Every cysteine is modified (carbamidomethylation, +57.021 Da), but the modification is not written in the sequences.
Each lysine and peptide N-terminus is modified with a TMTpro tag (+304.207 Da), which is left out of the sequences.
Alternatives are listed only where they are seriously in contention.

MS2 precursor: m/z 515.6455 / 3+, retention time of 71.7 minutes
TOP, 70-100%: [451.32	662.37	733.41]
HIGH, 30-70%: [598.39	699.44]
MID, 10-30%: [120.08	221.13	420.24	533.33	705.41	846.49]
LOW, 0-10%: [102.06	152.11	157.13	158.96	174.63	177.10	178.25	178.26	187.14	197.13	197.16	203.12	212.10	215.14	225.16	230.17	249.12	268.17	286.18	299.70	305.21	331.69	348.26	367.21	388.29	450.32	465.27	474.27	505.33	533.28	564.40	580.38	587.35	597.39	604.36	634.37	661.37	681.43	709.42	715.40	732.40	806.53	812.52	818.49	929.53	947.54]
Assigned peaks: 102.06 imm. E | 120.08 imm. F | 187.14 IT-CO internal | 197.13 IT-H2O internal | 215.14 IT internal | 221.13 TF-CO internal | 249.12 TF internal | 268.17 AIT-H2O internal | 286.18 AIT internal | 299.70 y_2++ | 305.21 intact tag | 420.24 b_1 | 451.32 y_1 | 505.33 a_2 | 533.33 b_2 | 580.38 y_2-H2O | 598.39 y_2 | 634.37 a_3 | 662.37 b_3 | 681.43 y_3-H2O | 699.44 y_3 | 705.41 a_4 | 715.40 b_4-H2O | 733.41 b_4 | 812.52 y_4 | 818.49 a_5 | 846.49 b_5 | 929.53 b_6-H2O | 947.54 b_6
Top hit: DLEAITFK
Confidence in the match: 99%
Modified residues: only the fixed ones
Elemental formula: C59[13C]14H119N11[15N]4O20
Precursor mass error: +2.6 ppm
Bond coverage: 7 of 7
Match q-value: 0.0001
From protein: Calpain-1 catalytic subunit (Capn1, O35350)
Protein's organism: Mus musculus
Neutral mass: 1543.915 Da
Residues the ladder does not order: none

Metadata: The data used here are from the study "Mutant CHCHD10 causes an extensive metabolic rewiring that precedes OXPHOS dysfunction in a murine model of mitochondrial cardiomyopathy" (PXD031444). The biological material was derived from Mus musculus. Conditions of this sample: material: heart. Digestion was done with trypsin. Measured on Orbitrap Fusion Lumos (HCD).